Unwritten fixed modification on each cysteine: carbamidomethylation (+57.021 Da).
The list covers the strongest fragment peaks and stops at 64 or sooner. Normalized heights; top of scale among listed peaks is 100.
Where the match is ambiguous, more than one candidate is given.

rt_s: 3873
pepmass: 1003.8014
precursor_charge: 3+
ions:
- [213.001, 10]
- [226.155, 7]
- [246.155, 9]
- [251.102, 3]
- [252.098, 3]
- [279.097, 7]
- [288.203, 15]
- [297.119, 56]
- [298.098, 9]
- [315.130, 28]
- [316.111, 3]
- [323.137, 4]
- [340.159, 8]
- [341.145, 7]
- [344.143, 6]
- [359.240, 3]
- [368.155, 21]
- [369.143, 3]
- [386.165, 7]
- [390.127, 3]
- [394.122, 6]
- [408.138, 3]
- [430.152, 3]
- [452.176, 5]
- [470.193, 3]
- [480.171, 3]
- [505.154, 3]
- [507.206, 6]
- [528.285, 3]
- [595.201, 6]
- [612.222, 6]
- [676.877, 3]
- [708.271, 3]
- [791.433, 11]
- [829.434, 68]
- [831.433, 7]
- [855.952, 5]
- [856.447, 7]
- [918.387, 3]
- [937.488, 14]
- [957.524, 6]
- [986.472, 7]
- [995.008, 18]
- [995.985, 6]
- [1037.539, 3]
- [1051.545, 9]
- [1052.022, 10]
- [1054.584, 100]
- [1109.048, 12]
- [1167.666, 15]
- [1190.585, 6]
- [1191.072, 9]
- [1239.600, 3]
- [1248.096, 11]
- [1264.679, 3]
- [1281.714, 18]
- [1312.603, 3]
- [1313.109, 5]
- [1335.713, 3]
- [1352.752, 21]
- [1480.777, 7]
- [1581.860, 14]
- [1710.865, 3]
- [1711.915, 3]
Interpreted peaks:
226.155 internal PK
246.155 y2
251.102 internal DY-CO
279.097 internal DY
297.119 b3-H2O
298.098 b3-NH3
315.130 b3
344.143 internal DLD
359.240 y3
368.155 b4-H2O
369.143 b4-NH3
386.165 b4
390.127 internal EDY-H2O
394.122 internal DYD
408.138 internal EDY
507.206 internal DYDL
612.222 b6-H2O
676.877 y12++
791.433 y14++
829.434 y7
855.952 y15++
856.447 y15++ iso1
937.488 y16++
957.524 y8
986.472 y17-NH3++
995.008 y17++
1037.539 y9-NH3
1051.545 y18++
1054.584 y9
1109.048 y19++
1167.666 y10
1190.585 y20++
1239.600 y21-NH3++
1248.096 y21++
1264.679 y11-NH3
1281.714 y11
1312.603 y22++
1313.109 y22++ iso1
1335.713 y12-NH3
1352.752 y12
1480.777 y13
1581.860 y14
1710.865 y15
Best hit: EANAEDYDLDYETQANLPKPCNVIAR
Match probability: 0.99
Next best: none close
Modified residues: only the fixed ones
Molecular formula: C128H197N35O47S
Monoisotopic mass: 3008.3822 Da
Error: +0.1 ppm
Explained intensity: 83%
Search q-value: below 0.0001

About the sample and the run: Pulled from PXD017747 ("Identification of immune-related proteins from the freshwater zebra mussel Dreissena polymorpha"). Species: Dreissena polymorpha. Peptides were produced with trypsin as the protease. Instrument: Q Exactive HF.